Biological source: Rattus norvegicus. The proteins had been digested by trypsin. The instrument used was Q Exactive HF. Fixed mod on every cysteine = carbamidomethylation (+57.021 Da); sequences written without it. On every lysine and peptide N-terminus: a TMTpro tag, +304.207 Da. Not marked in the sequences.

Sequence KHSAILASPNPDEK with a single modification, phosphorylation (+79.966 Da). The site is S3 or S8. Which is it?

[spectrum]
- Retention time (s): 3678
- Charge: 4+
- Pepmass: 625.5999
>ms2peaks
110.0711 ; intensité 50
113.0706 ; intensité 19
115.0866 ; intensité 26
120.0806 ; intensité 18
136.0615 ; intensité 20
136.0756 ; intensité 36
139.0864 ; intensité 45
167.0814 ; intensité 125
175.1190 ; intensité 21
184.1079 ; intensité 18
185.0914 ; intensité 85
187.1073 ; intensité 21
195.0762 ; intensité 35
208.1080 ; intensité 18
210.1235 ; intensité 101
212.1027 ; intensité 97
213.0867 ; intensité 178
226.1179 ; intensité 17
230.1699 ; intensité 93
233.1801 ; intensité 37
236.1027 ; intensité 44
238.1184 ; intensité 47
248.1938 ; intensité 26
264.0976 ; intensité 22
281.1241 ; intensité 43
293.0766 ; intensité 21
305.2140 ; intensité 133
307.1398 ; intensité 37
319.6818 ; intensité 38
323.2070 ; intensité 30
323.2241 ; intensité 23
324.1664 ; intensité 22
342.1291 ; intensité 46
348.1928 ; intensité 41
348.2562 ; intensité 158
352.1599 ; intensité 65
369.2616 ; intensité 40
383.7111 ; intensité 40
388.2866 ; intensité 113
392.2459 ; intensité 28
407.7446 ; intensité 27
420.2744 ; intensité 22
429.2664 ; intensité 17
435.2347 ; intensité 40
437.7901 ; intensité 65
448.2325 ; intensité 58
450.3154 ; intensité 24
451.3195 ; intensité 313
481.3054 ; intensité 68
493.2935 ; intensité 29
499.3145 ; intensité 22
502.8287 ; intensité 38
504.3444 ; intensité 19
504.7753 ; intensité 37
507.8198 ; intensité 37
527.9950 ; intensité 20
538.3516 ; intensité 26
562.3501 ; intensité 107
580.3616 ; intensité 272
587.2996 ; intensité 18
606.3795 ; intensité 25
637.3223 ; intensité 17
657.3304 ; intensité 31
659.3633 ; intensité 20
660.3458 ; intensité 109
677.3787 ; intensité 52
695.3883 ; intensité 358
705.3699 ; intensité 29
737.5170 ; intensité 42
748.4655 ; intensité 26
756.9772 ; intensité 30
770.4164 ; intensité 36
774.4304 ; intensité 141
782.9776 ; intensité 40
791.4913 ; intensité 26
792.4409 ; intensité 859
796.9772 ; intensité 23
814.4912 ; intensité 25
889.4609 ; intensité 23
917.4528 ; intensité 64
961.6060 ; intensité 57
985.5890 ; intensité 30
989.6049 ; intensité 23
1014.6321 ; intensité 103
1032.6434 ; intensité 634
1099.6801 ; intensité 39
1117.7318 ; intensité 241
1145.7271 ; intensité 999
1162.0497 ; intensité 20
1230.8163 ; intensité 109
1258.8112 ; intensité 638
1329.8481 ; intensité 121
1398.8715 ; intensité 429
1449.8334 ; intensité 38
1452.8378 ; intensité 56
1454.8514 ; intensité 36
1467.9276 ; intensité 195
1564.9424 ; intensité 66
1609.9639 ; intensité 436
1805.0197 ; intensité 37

The modification resides on S8; written in full, KHSAILAS[+79.9663]PNPDEK. The modification must be on S8, not on S3, to fit b4 at 1032.6434, b5 at 1145.7271 and b6 at 1258.8112.

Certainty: 99%
Assignments: y1 451.32; y2 580.36; y3 695.39; y4 792.44; b1 737.52; b1^2 369.26; b2^2 437.79; b3 961.61; b3^2 481.31; b4 1032.64; b5 1145.73; b6 1258.81; b6^3 420.27; b7 1329.85; y2-H2O 562.35; y3-H2O 677.38; y4-H2O 774.43; y5-NH3 889.46; b4-H2O 1014.63; b4-H2O^2 507.82; b8-H3PO4 1398.87; b9-H3PO4^2 748.47; b10-H3PO4 1609.96; a5 1117.73; a6 1230.82; internal PN-CO 184.11; internal PD-CO 185.09; internal PN 212.10; internal PD 213.09; internal PDE 342.13; immonium H 110.07; tag ion 305.21